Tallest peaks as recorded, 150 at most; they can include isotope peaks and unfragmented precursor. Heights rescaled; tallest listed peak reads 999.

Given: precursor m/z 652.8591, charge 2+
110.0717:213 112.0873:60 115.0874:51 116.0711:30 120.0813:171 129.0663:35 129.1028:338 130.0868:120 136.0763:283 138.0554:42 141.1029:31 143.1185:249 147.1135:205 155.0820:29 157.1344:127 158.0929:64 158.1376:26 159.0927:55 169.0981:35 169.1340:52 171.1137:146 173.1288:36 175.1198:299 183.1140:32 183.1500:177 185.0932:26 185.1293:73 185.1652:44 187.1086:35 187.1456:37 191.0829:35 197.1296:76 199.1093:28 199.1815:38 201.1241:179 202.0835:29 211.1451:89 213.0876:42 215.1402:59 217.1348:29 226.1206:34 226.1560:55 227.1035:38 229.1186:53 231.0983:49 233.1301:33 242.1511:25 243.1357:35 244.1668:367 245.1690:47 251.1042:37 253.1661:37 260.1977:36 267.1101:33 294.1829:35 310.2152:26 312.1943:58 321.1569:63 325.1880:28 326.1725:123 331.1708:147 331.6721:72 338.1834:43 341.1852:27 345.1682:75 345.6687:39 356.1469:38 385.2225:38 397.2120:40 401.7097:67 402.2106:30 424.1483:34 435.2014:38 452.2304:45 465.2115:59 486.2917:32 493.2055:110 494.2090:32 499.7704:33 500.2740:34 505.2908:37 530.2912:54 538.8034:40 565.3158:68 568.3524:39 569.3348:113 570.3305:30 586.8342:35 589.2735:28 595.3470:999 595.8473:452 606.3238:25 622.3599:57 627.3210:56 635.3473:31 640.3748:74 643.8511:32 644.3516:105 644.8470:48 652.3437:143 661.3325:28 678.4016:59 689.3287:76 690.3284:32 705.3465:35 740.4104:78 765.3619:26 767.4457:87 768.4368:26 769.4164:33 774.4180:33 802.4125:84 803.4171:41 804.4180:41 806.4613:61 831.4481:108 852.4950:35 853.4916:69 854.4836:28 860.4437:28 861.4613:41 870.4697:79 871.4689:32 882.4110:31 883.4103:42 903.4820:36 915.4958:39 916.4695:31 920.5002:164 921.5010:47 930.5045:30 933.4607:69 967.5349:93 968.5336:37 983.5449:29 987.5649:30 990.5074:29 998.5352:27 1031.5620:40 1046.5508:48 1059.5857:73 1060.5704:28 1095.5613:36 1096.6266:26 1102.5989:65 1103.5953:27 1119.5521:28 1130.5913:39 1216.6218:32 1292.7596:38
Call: DLRNQLLNYR (confidence 0.99)
Mods: none; Chemical formula: C56H93N19O17; Explained intensity: 36%; Cleavages seen: 9 of 9; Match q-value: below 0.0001; Species: Homo sapiens; Precursor neutral mass: 1303.704 Da; Order not fixed by the main ion series: none
Peak annotations: 595.3470 y9++ | 595.8473 y9++ iso1 | 175.1198 y1 | 136.0763 imm Y | 201.1241 a2 | 920.5002 y7 | 644.3516 parent-NH3++ | 967.5349 b8 | 740.4104 b6 | 1059.5857 y8-NH3 | 853.4916 b7 | 565.3158 y4 | 1102.5989 a9 | 158.0929 y1-NH3 | 321.1569 y2-NH3 | 806.4613 y6 | 112.0873 imm R-NH3 | 678.4016 y5 | 627.3210 b5 | 530.2912 y8-NH3++ | 229.1186 b2 | 921.5010 y7 iso1 | 452.2304 y3 | 338.1834 y2 | 538.8034 y8++ | 1130.5913 b9 | 385.2225 b3 | 435.2014 y3-NH3 | 968.5336 b8 iso1 | 903.4820 y7-NH3 | 586.8342 y9-NH3++ | 643.8511 parent-H2O++ | 1103.5953 a9 iso1

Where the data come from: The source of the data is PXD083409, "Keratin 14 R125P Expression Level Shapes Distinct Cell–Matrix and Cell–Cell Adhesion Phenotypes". The sample is from Homo sapiens. The sample: material: integrin adhesion complexes from keratinocytes; time: 72 h culture; extract: DTBP-crosslinked integrin adhesion complex isolation, in-gel trypsin digestion. Enzymatic digestion was performed using trypsin. Tandem mass spectra were obtained on Q Exactive HF.